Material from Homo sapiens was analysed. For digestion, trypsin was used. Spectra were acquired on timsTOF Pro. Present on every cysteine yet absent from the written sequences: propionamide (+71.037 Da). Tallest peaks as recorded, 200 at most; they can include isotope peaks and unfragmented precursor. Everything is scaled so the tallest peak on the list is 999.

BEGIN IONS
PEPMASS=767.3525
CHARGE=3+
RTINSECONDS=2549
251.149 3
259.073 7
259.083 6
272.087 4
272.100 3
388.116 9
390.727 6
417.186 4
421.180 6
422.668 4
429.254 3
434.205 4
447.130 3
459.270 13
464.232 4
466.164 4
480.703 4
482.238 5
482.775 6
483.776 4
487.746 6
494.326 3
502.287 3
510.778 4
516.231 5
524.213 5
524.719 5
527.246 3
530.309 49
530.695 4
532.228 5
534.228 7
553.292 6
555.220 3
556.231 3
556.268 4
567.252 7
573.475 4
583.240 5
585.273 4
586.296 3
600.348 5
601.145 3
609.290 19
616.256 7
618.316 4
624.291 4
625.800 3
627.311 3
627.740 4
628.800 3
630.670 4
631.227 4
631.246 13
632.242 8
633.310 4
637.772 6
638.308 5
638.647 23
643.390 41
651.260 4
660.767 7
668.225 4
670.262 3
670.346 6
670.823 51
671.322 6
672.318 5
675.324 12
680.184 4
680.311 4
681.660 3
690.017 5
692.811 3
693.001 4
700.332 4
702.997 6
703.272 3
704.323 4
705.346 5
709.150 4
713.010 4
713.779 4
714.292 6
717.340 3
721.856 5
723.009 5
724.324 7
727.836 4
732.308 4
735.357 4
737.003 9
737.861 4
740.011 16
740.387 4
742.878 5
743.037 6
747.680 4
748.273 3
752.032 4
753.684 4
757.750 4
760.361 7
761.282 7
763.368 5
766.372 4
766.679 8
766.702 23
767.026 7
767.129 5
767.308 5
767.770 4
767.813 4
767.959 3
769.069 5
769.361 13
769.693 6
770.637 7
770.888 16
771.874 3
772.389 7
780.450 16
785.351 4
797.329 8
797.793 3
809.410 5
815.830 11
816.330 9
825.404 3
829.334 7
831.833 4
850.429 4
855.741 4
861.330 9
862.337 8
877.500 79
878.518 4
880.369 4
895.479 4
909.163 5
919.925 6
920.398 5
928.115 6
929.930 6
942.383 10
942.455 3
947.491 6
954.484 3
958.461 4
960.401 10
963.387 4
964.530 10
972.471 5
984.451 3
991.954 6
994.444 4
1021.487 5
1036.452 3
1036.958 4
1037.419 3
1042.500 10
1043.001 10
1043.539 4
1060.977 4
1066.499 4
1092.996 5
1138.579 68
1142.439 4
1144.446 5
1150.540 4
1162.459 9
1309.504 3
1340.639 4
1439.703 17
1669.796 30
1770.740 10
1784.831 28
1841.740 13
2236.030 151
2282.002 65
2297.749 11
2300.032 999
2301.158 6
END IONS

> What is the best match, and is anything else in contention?
[Gln->pyro-Glu]-QM[Oxidation]EKDETVSDCSPHIANIGR
Posterior probability: 99%

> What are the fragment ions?
259.073 is b2+ | 388.116 is b3+ | 390.727 is y7++ | 459.270 is y4+ | 480.703 is b8++ | 482.775 is y9++ | 524.213 is b9++ | 524.719 is b9++ isotope | 530.309 is y5+ | 627.311 is y11++ | 631.246 is b5+ | 638.308 is y17+++ | 643.390 is y6+ | 670.823 is y12++ | 671.322 is y12++ isotope | 703.272 is b12-H2O++ | 770.888 is y14++ | 780.450 is y7+ | 797.329 is b7-CH4SO+ | 829.334 is b14++ | 861.330 is b7+ | 862.337 is b7+ isotope | 877.500 is y8+ | 942.383 is b8-H2O+ | 947.491 is y9-NH3+ | 960.401 is b8+ | 964.530 is y9+ | 1021.487 is y18++ | 1138.579 is y10+ | 1144.446 is b10-H2O+ | 1162.459 is b10+ | 1340.639 is y12+ | 1439.703 is y13+ | 1669.796 is y15+ | 1770.740 is b15+ | 1784.831 is y16+ | 1841.740 is b16+ | 2300.032 is precursor+